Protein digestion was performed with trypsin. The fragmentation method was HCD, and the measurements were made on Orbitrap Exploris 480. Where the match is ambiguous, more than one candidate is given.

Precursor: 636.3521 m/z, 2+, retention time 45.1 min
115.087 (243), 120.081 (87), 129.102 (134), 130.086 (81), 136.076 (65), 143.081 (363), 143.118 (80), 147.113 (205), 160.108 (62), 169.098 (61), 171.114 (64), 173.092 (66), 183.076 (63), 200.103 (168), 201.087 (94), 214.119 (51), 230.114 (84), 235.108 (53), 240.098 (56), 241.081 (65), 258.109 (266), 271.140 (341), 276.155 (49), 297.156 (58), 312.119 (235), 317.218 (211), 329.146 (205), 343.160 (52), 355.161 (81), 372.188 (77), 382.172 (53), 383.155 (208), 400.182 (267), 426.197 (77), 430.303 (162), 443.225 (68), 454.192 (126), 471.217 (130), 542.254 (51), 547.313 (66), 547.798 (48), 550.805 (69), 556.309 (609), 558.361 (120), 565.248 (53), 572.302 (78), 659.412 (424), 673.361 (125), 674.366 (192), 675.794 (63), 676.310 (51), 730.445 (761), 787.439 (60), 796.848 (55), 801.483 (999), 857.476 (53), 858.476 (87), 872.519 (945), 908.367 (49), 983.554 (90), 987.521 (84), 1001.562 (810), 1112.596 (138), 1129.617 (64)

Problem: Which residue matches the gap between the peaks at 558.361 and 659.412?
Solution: The gap comes to 101.051. The residue that fits is threonine (T), residue mass 101.048.

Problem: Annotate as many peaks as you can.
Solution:
y8	801.483
y9	872.519
y10	1001.562
y7	730.445
y11-H2O^2	556.309
y6	659.412
b2	143.081
b3	271.140
b4	400.182
int. QE	258.109
a2	115.087
y3	317.218
b4-NH3	383.155
y1	147.113
int. AQE	329.146
int. AQ	200.103
y4	430.303
y11-NH3	1112.596
y1-H2O	129.102
b5	471.217
b5-NH3	454.192
y5	558.361
int. EA	201.087
y10-H2O	983.554
int. TQ	230.114
y1-NH3	130.086
int. LG-CO	143.118
a4	372.188
a5	443.225
int. AT	173.092
int. LG	171.114
y11	1129.617
int. EA-H2O	183.076
int. QE-H2O	240.098
b4-H2O	382.172
int. EAAA	343.160
b6	542.254
int. AAA	214.119

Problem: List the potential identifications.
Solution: AAQEAAATQLGLK - 99%

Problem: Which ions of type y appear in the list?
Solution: y1, y3, y4, y5, y6, y7, y8, y9, y10 and y11.

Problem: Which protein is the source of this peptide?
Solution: Amine oxidase (Ppox, D3ZVN7), residues 403 to 415.

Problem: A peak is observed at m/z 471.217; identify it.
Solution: The identity of the m/z 471.217 peak is b5: the first 5 residues (AAQEA), charge 1+.

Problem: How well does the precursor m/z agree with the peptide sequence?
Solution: Theoretical m/z = 636.3513, thus error = +1.2 ppm.